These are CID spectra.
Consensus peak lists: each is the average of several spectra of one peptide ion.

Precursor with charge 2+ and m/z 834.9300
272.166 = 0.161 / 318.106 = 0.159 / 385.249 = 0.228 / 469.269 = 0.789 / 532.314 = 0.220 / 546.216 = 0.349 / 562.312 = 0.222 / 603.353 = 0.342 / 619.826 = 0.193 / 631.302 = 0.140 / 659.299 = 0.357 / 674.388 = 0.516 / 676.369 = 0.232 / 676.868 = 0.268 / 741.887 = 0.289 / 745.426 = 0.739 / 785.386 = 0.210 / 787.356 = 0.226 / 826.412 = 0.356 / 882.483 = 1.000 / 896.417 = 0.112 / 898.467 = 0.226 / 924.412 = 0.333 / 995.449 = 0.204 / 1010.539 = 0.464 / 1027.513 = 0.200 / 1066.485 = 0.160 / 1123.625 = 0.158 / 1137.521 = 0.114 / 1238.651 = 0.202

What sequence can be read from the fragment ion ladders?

With a charge of 2+, the precursor at m/z 834.9300 amounts to 1667.845 Da as a neutral molecule.

y series read C-terminus first; origin at water plus a proton (19.018):
y2 272.166: +253.148 = a gap that may be P + R (this step gives no order)
y3 385.249: +113.083 = L/I
y4 532.314: +147.065 = F
y5 603.353: +71.039 = A
y6 674.388: +71.035 = A
y7 745.426: +71.038 = A
y8 882.483: +137.057 = H
y9 1010.539: +128.056 = Q
y10 1123.625: +113.086 = L/I
y11 1238.651: +115.026 = D
What is left from the last y ion to MH+: 430.20 = an unresolved gap

The b series is read from the N-terminus and starts from a proton (1.007):
b ion 318.106: +317.099 = an unresolved gap
b ion 546.216: +228.110 = a gap that may be D + L/I, or E + V, or M + P (this step gives no order)
b ion 659.299: +113.083 = L/I
b ion 787.356: +128.057 = Q
b ion 924.412: +137.056 = H
b ion 995.449: +71.037 = A
b ion 1066.485: +71.036 = A
b ion 1137.521: +71.036 = A

b 318.106 plus y 1238.651 differs from the neutral mass plus two protons by 113.10 = L/I

These steps get as far as [317.099]LDLQHAAAFL[253.148], leaving the gaps open. L is written for L/I.

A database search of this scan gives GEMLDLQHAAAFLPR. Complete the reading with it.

317.099 = GEM (calculated 317.105)
253.148 = PR (calculated 253.154)
The peptide's calculated mass is 1667.845 Da.

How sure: almost certain, 99%
Annotation:
* 882.483 = y8
* 745.426 = y7
* 674.388 = y6
* 1010.539 = y9
* 659.299 = b6
* 826.412 = p-NH3++
* 546.216 = b5
* 603.353 = y5
* 924.412 = b8
* 741.887 = y13++
* 676.868 = y12++ M+1
* 676.369 = y12++
* 385.249 = y3
* 787.356 = b7
* 562.312 = y10++
* 532.314 = y4
* 995.449 = b9
* 1238.651 = y11
* 619.826 = y11++
* 272.166 = y2
* 1066.485 = b10
* 318.106 = b3
* 1123.625 = y10
* 631.302 = a6
* 1137.521 = b11
* 896.417 = a8